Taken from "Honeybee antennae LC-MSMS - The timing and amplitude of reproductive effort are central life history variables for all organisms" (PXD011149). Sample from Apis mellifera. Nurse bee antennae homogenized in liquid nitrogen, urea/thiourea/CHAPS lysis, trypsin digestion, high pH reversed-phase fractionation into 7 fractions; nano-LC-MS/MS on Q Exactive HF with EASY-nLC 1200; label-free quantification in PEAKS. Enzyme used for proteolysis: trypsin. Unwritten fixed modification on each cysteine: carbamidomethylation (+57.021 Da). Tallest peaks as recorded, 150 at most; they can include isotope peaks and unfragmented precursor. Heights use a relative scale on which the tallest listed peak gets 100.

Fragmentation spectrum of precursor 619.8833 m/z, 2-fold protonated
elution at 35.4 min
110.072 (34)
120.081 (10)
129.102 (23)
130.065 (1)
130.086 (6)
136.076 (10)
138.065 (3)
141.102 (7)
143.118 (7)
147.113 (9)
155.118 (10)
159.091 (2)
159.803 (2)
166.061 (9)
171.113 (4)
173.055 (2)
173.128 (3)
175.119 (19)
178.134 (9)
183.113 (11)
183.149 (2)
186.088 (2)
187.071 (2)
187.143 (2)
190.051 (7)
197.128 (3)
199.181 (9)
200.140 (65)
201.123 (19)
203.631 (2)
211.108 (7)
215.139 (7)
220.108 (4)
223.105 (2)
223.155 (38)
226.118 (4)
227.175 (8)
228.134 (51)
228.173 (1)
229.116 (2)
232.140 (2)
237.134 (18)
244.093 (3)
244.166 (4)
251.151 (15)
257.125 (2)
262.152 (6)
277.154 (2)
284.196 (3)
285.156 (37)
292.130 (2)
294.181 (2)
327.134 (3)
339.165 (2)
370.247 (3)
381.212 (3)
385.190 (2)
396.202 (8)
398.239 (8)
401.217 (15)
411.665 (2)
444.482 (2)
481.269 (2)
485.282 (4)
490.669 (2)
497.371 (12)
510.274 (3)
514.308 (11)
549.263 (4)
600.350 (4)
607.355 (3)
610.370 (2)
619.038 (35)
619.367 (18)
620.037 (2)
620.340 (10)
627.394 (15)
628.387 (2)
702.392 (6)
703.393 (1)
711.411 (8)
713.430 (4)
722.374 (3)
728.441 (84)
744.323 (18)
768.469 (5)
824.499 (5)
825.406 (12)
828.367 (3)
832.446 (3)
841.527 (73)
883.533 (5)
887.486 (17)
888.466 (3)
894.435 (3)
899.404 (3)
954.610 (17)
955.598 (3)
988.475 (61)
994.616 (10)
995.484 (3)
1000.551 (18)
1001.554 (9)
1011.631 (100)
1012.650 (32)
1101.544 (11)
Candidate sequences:
1. NIGLITLNRPK (prob. 0.99)
Modifications: none | Calculated monoisotopic mass: 1237.7507 Da | Precursor error: +1.1 ppm | Bond coverage: 8 of 10 | Taxon: Apis mellifera
Fragment ions: y1 147.113; y2 244.166; y4 514.308; y5 627.394; y6 728.441; y7 841.527; y8 954.610; y9 1011.631; b2 228.134; b3 285.156; b4 398.239; y1-H2O 129.102; y1-NH3 130.086; y5-NH3 610.370; y6-NH3 711.411; y7-NH3 824.499; b2-NH3 211.108; b4-NH3 381.212; a2 200.140; a4 370.247; int IG-CO 143.118; int IG 171.113; int IT-CO 187.143; int IT-H2O 197.128; int LI-CO 199.181; int IT 215.139; int LI 227.175; int IGL 284.196; int TLNR 485.282